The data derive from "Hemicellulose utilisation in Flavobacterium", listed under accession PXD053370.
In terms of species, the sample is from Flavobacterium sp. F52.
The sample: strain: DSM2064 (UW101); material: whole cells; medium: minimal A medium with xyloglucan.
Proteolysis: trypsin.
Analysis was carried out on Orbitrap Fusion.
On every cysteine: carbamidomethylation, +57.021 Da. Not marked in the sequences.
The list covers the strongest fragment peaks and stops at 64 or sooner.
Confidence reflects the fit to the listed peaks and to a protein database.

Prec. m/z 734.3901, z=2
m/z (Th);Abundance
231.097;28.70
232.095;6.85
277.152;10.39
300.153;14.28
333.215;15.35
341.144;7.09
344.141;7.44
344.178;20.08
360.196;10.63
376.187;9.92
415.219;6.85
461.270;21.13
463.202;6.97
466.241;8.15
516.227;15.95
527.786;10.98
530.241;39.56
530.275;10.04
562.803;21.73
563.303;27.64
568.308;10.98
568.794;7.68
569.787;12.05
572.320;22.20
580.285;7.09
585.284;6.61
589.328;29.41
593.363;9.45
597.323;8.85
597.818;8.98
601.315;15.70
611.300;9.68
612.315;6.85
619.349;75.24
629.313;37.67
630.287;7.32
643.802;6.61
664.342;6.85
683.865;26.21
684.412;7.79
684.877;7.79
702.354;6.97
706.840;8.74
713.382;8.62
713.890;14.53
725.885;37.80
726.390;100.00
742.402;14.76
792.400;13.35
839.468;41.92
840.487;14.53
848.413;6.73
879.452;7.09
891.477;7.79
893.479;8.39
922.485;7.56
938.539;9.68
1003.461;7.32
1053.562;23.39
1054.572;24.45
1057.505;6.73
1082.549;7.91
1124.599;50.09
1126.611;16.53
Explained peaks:
* 333.215 = y(3)
* 461.270 = y(4)
* 589.328 = y(5)
* 726.390 = y(6)
* 839.468 = y(7)
* 938.539 = y(8)
* 1053.562 = y(9)
* 1124.599 = y(10)
* 562.803 = y(10)++
* 619.349 = y(11)++
* 683.865 = y(12)++
* 231.097 = b(2)
* 344.178 = b(3)
* 415.219 = b(4)
* 530.241 = b(5)
* 629.313 = b(6)
* 742.402 = b(7)
* 879.452 = b(8)
* 611.300 = b(6)-H2O
* 601.315 = a(6)
* 725.885 = parent-NH3++
* 300.153 = internal IAD
* 563.303 = y(10)++ M+1
* 1054.572 = y(9) M+1
Candidate: TEIADVIHQQVSK (0.99)
Mods: none
Theoretical neutral mass: 1466.7729 Da
Explained intensity: 65%